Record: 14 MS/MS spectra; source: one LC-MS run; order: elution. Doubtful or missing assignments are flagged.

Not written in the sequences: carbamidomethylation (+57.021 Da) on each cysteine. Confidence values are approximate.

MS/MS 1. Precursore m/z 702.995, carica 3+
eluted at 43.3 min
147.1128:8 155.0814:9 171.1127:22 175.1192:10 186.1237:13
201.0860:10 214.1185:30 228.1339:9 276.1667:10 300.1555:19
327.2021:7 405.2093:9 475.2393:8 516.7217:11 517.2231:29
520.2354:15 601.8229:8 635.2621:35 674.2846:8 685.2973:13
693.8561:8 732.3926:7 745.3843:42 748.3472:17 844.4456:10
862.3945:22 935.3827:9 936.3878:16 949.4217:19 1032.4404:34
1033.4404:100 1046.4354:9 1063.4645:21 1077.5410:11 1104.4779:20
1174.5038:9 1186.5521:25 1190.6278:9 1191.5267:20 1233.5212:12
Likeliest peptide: VNLGAGSSTQGANSNIDDETR via the M+1 peak (0.99)
Mods: none | Formula: C82H136N28O37 | Cleavages seen: 12 of 20 | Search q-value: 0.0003
Assigned peaks:
175.1192	y1
186.1237	a2
214.1185	b2
276.1667	y2
327.2021	b3
405.2093	y3
520.2354	y4
635.2621	y5
748.3472	y6
862.3945	y7
949.4217	y8
1046.4354	y9-NH3
1063.4645	y9
1174.5038	y11-NH3
1191.5267	y11

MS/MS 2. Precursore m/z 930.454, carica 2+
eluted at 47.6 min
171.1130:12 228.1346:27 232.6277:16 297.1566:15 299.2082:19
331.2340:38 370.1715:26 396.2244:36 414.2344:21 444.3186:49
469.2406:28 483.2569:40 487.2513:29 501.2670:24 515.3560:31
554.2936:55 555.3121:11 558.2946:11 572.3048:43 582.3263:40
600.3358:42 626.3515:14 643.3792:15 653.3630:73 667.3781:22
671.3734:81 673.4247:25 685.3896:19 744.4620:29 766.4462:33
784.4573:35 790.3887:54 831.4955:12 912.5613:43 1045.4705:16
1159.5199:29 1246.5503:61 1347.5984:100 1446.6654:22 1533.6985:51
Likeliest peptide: VAGVSVTSNDGT[Dehydrated]PGGATTMR (0.20); VAGVSVTSND[Dehydrated]GTPGGATTMR (0.15)
Same sequence; the site is what is uncertain.
Assigned peaks under the best match:
171.1130	b2
228.1346	b3
396.2244	b5-H2O
414.2344	b5
790.3887	y8
1045.4705	y11
1159.5199	y12
1246.5503	y13
1347.5984	y14
1446.6654	y15
1533.6985	y16

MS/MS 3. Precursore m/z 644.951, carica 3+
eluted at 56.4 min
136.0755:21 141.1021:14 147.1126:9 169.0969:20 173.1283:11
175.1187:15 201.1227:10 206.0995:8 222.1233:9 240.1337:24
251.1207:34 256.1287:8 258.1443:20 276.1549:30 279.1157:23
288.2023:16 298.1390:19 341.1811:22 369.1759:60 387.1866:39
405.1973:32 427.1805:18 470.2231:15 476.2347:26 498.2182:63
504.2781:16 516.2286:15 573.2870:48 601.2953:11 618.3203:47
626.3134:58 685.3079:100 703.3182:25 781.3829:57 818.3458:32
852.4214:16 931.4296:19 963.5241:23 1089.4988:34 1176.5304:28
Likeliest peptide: MFIENCGNNAYNSEIR via the M+1 peak (0.85)
Mods: only the fixed ones | Formula: C80H122N24O28S2 | Cleavages seen: 7 of 15 | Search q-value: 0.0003
Assigned peaks:
136.0755	imm. Y
175.1187	y1
251.1207	a2
279.1157	b2
288.2023	y2
504.2781	y4
601.2953	y5-NH3
618.3203	y5
781.3829	y6
852.4214	y7

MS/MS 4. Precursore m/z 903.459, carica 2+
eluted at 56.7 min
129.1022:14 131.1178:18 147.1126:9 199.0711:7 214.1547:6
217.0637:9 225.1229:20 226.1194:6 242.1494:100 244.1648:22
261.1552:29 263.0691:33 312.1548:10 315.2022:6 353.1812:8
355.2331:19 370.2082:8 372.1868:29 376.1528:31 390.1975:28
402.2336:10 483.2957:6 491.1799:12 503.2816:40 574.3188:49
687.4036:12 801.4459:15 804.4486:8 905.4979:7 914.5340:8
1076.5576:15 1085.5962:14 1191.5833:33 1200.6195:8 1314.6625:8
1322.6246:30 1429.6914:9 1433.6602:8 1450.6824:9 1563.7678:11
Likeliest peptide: IQLQMN[Deamidated]GNTSTLTSAPK via the M+1 peak (0.90)
Mods: deamidation on N6 | Formula: C75H129N21O28S | Cleavages seen: 12 of 16
Assigned peaks:
129.1022	y1-H2O
147.1126	y1
214.1547	a2
225.1229	b2-NH3
242.1494	b2
244.1648	y2
315.2022	y3
355.2331	b3
370.2082	internal QLQ
402.2336	y4
483.2957	b4
503.2816	y5
804.4486	y8
905.4979	y9
1076.5576	y11
1191.5833	y12
1322.6246	y13
1433.6602	y14-NH3
1450.6824	y14
1563.7678	y15

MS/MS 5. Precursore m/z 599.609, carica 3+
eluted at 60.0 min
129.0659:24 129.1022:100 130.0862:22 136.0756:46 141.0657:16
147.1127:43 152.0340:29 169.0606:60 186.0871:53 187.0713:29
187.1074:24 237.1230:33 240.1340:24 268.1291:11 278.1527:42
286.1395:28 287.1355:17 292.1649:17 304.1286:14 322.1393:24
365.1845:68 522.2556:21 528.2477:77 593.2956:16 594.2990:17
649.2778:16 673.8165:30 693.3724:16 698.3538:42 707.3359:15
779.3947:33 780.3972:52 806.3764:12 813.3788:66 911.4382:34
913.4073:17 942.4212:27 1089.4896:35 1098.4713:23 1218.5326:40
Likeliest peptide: GQTYKEFEDVAYSMK via the M+1 peak (0.99)
Mods: none | Formula: C80H118N18O27S | Cleavages seen: 12 of 14 | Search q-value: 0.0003
Assigned peaks:
129.1022	y1-H2O
130.0862	y1-NH3
136.0756	imm. Y
147.1127	y1
169.0606	b2-NH3
186.0871	b2
278.1527	y2
286.1395	internal DVA
287.1355	b3
292.1649	internal YK
304.1286	internal AYS-H2O
322.1393	internal AYS
365.1845	y3
522.2556	internal TYKE
528.2477	y4
673.8165	y11(2+)
698.3538	y6
707.3359	b6
813.3788	y7
942.4212	y8
1089.4896	y9
1098.4713	b9
1218.5326	y10

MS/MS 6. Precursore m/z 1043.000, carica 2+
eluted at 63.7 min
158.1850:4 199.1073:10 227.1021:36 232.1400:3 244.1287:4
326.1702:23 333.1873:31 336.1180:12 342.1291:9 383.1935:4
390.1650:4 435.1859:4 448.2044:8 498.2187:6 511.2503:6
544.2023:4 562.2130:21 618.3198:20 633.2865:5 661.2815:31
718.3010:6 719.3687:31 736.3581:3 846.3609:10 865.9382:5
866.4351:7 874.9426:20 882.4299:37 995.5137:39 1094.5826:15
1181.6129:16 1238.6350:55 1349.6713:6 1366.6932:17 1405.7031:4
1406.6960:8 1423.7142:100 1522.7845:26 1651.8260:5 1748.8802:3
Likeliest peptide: YGDPEVGQGSVLYTGLDTGR via the M+1 peak (0.99)
Mods: none | Formula: C90H138N24O33 | Cleavages seen: 14 of 19 | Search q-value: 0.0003
Assigned peaks:
199.1073	internal PE-CO
227.1021	internal PE
232.1400	y2
244.1287	internal GSV
326.1702	internal PEV
333.1873	y3
336.1180	b3
342.1291	internal DPE
383.1935	internal PEVG
511.2503	internal PEVGQ
544.2023	b5-H2O
562.2130	b5
618.3198	y6
633.2865	a6
661.2815	b6
718.3010	b7
719.3687	y7
846.3609	b8
865.9382	y17-H2O(2+)
866.4351	y17-NH3(2+)
874.9426	y17(2+)
882.4299	y8
995.5137	y9
1094.5826	y10
1181.6129	y11
1238.6350	y12
1349.6713	y13-NH3
1366.6932	y13
1405.7031	y14-H2O
1406.6960	y14-NH3
1423.7142	y14
1522.7845	y15
1651.8260	y16
1748.8802	y17

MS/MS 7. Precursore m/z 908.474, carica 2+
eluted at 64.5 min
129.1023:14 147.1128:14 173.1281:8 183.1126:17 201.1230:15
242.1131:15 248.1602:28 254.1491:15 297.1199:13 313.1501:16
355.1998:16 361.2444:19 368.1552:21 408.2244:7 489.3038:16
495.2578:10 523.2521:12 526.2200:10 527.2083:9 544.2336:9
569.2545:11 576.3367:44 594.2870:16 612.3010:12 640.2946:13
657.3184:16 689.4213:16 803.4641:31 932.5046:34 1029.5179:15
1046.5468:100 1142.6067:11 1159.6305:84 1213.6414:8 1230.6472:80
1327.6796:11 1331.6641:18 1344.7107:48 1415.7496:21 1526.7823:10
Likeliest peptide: LSAT[Formyl]ANALNENLSQITK (0.90)
Mods: formylation on T4 | Formula: C76H130N22O29 | Cleavages seen: 13 of 16 | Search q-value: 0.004
Assigned peaks:
129.1023	y1-H2O
147.1128	y1
173.1281	a2
183.1126	b2-H2O
201.1230	b2
248.1602	y2
254.1491	b3-H2O
361.2444	y3
489.3038	y4
569.2545	b6-NH3
576.3367	y5
640.2946	b7-NH3
657.3184	b7
689.4213	y6
803.4641	y7
932.5046	y8
1029.5179	y9-NH3
1046.5468	y9
1142.6067	y10-NH3
1159.6305	y10
1213.6414	y11-NH3
1327.6796	y12-NH3
1344.7107	y12
1415.7496	y13
1526.7823	y14-H2O

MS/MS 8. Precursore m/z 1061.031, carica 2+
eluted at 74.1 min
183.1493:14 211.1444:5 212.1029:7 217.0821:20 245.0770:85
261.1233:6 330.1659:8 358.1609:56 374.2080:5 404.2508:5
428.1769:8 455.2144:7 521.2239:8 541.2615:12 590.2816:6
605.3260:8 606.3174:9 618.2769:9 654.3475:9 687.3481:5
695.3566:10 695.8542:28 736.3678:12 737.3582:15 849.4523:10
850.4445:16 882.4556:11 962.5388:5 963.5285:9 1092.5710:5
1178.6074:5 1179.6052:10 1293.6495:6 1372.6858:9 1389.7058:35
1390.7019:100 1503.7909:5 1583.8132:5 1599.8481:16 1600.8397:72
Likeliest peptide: DELYPIPNSEIIMSN[Deamidated]GSLK (0.55); DELYPIPN[Deamidated]SEIIMSNGSLK (0.30); DELYPIPNSEIIMSNGSLK via the M+1 peak (0.05)
Deamidation and a 13C precursor both add about 1 Da.
Assigned peaks under the best match:
183.1493	internal PI-CO
211.1444	internal PI
212.1029	internal PN
217.0821	a2
245.0770	b2
330.1659	a3
358.1609	b3
374.2080	internal LYP
404.2508	y4
521.2239	b4
606.3174	y6
618.2769	b5
654.3475	internal PNSEII
687.3481	y13-NH3(2+)
695.8542	y13(2+)
737.3582	y7
850.4445	y8
882.4556	y16(2+)
963.5285	y9
1092.5710	y10
1179.6052	y11
1293.6495	y12
1372.6858	y13-H2O
1390.7019	y13
1503.7909	y14
1583.8132	y15-NH3
1600.8397	y15

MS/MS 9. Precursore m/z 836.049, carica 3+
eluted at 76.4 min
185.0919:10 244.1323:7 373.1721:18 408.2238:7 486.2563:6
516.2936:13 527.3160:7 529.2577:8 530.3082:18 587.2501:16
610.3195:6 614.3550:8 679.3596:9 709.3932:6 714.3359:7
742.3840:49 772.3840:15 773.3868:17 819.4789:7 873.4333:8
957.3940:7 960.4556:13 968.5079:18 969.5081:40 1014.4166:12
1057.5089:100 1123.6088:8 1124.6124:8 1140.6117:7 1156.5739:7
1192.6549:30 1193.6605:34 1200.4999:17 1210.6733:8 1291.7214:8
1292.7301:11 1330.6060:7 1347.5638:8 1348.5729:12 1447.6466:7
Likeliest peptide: IDM[Oxidation]HETVDGWFVPSMPDLNQR via the M+3 peak (0.85)
Mods: oxidation on M3 | Formula: C109H163N29O35S2 | Cleavages seen: 9 of 20 | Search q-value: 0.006
Assigned peaks:
185.0919	internal PS
373.1721	internal TVDG
529.2577	y9(2+)
530.3082	y4
742.3840	y6
873.4333	y7
957.3940	b8
960.4556	y8
1014.4166	b9
1057.5089	y9
1156.5739	y10
1200.4999	b10
1347.5638	b11
1348.5729	b11+i

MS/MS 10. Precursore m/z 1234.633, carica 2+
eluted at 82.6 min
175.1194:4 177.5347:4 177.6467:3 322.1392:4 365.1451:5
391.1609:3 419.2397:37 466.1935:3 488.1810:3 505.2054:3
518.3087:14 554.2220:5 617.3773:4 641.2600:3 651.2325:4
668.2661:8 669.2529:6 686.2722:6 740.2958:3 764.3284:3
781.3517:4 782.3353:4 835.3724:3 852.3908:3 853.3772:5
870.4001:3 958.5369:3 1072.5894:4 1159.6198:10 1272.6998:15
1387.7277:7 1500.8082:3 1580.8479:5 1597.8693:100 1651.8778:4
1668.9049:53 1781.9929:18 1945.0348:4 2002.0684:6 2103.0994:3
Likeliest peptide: NSYTGYIAPLDLSNNNLVVPFR via the M+1 peak (0.99)
Mods: none | Formula: C112H171N29O34 | Cleavages seen: 16 of 21 | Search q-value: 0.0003
Assigned peaks:
175.1194	y1
322.1392	internal YTG
365.1451	b3
419.2397	y3
466.1935	b4
505.2054	b5-H2O
518.3087	y4
617.3773	y5
668.2661	b6-H2O
669.2529	b6-NH3
686.2722	b6
781.3517	b7-H2O
782.3353	b7-NH3
852.3908	b8-H2O
853.3772	b8-NH3
870.4001	b8
958.5369	y8
1072.5894	y9
1159.6198	y10
1272.6998	y11
1387.7277	y12
1500.8082	y13
1580.8479	y14-NH3
1597.8693	y14
1651.8778	y15-NH3
1668.9049	y15
1781.9929	y16
1945.0348	y17
2002.0684	y18
2103.0994	y19

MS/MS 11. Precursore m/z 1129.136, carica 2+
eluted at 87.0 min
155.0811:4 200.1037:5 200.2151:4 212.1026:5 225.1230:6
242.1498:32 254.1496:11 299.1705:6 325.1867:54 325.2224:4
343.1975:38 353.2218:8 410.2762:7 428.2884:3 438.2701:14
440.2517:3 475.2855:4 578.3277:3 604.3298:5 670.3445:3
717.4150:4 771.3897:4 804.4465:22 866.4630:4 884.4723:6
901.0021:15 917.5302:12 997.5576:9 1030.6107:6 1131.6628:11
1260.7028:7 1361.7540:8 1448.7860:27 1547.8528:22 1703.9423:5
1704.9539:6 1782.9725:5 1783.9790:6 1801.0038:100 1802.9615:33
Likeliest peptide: LQTIPGVVSTETLISLEQSIK via the M+1 peak (0.99)
Mods: none | Formula: C100H174N24O34 | Cleavages seen: 15 of 20 | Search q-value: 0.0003
Assigned peaks:
155.0811	internal PG
225.1230	b2-NH3
242.1498	b2
254.1496	internal PGV
325.1867	b3-H2O
343.1975	b3
438.2701	b4-H2O
440.2517	internal QTIP
475.2855	y4
604.3298	y5
717.4150	y6
804.4465	y7
901.0021	y17(2+)
917.5302	y8
1030.6107	y9
1131.6628	y10
1260.7028	y11
1361.7540	y12
1448.7860	y13
1547.8528	y14
1703.9423	y16
1704.9539	y16+i
1782.9725	y17-H2O
1783.9790	y17-NH3
1801.0038	y17

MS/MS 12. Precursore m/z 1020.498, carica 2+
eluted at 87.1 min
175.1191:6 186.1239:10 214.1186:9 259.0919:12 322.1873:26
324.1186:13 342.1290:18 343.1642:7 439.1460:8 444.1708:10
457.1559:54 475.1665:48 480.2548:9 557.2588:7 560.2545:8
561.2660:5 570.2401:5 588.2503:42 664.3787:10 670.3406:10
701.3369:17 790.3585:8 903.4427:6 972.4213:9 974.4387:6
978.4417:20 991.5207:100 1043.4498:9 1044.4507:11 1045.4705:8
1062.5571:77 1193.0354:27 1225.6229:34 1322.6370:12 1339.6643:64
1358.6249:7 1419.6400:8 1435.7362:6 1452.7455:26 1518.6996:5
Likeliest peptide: [Formyl]-ETTDLLNYAPTEALSAFR (0.80); ET[Formyl]TDLLNYAPTEALSAFR (0.05)
Same sequence; the site is what is uncertain.
Assigned peaks under the best match:
175.1191	y1
259.0919	b2
322.1873	y2
342.1290	b3-H2O
457.1559	b4-H2O
475.1665	b4
480.2548	y4
560.2545	a5
570.2401	b5-H2O
588.2503	b5
664.3787	y6
670.3406	y12(2+)
701.3369	b6
978.4417	b8
991.5207	y9
1062.5571	y10
1225.6229	y11
1322.6370	y12-NH3
1339.6643	y12
1452.7455	y13

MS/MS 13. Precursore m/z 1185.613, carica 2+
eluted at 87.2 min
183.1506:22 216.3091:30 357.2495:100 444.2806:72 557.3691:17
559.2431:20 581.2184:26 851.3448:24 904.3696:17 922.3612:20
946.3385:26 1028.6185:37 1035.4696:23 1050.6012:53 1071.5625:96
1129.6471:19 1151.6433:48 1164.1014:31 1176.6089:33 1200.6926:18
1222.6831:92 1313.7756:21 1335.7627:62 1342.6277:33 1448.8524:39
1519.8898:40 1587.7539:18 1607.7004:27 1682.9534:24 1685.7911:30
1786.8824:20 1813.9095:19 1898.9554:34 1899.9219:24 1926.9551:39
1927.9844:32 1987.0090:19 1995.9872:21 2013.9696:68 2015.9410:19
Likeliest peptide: unidentified

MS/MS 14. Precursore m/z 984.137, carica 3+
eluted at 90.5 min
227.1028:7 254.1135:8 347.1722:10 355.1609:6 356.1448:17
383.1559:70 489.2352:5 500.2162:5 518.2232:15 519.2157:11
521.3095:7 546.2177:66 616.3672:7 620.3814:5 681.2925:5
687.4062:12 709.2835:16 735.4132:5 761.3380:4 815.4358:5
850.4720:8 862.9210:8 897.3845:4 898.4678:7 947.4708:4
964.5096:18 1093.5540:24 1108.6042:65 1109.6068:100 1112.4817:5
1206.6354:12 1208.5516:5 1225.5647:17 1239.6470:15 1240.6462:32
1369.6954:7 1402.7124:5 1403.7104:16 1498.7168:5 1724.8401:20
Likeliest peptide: AQFAQYGMTNIPEEYLENYANEILK via the M+1 peak (0.99)
Mods: none | Formula: C133H197N31O43S | Cleavages seen: 11 of 24 | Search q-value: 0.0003
Assigned peaks:
347.1722	b3
356.1448	internal PEE
616.3672	y5
687.4062	y6
761.3380	internal PEEYLE
850.4720	y7
862.9210	y14(2+)
897.3845	b8
947.4708	y8-NH3
964.5096	y8
1093.5540	y9
1112.4817	b10
1206.6354	y10
1208.5516	b11-NH3
1225.5647	b11
1369.6954	y11
1724.8401	y14

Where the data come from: The biological source of the sample is Segatella baroniae B14. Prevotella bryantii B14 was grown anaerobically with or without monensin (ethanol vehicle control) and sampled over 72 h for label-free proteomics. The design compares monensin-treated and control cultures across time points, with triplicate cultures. Sample details: strain: B14; material: cells; medium: M2-B. Protein cleavage by trypsin. Setup: Q Exactive HF, HCD.